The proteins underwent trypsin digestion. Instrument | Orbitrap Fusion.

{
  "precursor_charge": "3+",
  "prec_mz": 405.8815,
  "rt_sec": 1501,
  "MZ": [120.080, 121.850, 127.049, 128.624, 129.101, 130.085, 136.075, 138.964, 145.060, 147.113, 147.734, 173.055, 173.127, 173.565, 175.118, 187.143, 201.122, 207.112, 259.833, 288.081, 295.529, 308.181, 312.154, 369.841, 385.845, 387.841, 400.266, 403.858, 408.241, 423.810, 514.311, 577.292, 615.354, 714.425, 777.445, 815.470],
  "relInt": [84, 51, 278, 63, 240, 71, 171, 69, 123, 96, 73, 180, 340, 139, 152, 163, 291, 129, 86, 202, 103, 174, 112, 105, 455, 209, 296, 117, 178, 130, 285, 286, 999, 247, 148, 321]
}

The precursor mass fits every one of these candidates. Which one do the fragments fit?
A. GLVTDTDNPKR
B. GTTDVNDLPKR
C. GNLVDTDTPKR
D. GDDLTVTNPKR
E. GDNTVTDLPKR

Option D.

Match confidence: firm
Peak annotations:
mz,ion
175.118,y1
400.266,y3
514.311,y4
615.354,y5
308.181,y5^2
714.425,y6
815.470,y7
408.241,y7^2
173.055,b2
288.081,b3
145.060,a2
173.127,internal-TV-CO
201.122,internal-TV